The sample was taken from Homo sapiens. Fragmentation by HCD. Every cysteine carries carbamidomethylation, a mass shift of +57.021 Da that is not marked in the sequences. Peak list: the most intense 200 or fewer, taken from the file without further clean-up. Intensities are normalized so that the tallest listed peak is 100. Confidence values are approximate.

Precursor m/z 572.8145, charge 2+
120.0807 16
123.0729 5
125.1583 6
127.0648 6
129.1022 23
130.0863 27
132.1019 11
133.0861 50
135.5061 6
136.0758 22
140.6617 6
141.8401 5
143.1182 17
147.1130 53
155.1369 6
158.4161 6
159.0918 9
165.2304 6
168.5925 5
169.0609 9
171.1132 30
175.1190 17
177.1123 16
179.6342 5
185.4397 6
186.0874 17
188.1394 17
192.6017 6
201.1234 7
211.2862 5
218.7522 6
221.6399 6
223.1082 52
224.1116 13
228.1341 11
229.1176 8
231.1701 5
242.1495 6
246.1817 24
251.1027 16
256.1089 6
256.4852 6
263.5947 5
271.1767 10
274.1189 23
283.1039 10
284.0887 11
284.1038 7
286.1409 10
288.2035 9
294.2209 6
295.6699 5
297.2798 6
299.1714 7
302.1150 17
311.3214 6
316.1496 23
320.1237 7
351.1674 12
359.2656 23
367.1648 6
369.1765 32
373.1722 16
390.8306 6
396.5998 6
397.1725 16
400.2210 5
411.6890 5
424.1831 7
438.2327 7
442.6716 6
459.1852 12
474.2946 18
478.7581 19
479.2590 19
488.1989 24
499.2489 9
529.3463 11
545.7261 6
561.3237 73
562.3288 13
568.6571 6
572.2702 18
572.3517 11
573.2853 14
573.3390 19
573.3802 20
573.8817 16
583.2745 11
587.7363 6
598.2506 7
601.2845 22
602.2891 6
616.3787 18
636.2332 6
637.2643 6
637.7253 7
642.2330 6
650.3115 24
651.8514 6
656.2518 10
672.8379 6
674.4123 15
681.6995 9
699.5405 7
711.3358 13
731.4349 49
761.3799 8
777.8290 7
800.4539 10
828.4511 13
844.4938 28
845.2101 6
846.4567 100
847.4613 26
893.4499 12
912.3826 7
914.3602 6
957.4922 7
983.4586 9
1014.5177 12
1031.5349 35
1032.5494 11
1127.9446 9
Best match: LGQN(deam)GISDLVK, 99%
Formula: C49H85N13O18
Bond coverage: 10 of 10
Order taken from the database: none
Fragment annotation:
mz,ion
129.10,y1-H2O
130.09,y1-NH3
143.12,a2
147.11,y1
171.11,b2
246.18,y2
271.18,a3
286.14,internal N(deam)GI
299.17,b3
316.15,internal ISD
359.27,y3
373.17,internal N(deam)GIS
397.17,b4-NH3
474.29,y4
478.76,y9-H2O++
479.26,y9-H2O++ isotope
561.32,y5
562.33,y5 isotope
674.41,y6
731.43,y7
828.45,y8-H2O
846.46,y8
847.46,y8 isotope
957.49,y9-NH3
1014.52,y10-NH3
1031.53,y10